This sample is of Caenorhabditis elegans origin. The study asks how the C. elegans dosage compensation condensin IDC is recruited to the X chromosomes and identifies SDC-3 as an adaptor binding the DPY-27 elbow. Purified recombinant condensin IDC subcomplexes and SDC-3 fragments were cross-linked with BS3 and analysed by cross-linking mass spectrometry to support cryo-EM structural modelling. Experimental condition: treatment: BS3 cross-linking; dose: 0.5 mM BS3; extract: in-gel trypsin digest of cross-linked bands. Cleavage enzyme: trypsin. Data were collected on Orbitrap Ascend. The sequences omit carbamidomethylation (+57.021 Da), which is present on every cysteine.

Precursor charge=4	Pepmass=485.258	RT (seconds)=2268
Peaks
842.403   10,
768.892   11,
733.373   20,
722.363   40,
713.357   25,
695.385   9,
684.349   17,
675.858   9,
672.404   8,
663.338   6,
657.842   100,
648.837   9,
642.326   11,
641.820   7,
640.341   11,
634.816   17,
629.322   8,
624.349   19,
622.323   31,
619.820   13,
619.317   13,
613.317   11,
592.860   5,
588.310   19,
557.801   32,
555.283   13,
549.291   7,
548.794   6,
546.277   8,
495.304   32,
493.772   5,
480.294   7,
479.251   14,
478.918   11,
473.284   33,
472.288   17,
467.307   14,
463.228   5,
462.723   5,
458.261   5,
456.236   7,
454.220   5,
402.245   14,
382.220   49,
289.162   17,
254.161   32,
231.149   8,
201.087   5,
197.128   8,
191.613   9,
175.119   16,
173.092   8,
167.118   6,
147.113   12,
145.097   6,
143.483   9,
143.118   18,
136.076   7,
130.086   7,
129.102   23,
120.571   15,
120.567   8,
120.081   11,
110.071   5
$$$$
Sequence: RPQIEAQ[+0.9840]QRELDALNR 0.85; or RPQIEAQQ[+0.9840]RELDALNR 0.10
Mods: deamidation on Q7 | Monoisotopic mass: 1937.0079 Da | Explained intensity: 65% | Backbone bonds with an ion: 13 of 15 | Source protein: Mitotic chromosome and X-chromosome-associated protein mix-1 (mix-1, Q09591) | Location: 700-715 | Measured neutral mass: 1937.003 Da
Fragment ions, assuming the first: 173.092 = EA-CO internal, 175.119 = y1, 191.613 = b3(2+), 201.087 = EA internal, 254.161 = b2, 289.162 = y2, 382.220 = b3, 402.245 = y3, 467.307 = a4, 473.284 = y4, 493.772 = y8(2+), 495.304 = b4, 546.277 = b9-NH3(2+), 548.794 = y9-H2O(2+), 549.291 = y9-NH3(2+), 557.801 = y9(2+), 588.310 = y5, 613.317 = y10-H2O(2+), 619.317 = b10(2+), 619.820 = b10(2+) isotope, 622.323 = y10(2+), 624.349 = b5, 648.837 = y11-H2O(2+), 657.842 = y11(2+), 675.858 = b11(2+), 695.385 = b6, 713.357 = y12-H2O(2+), 722.363 = y12(2+), 733.373 = b12(2+), 768.892 = b13(2+)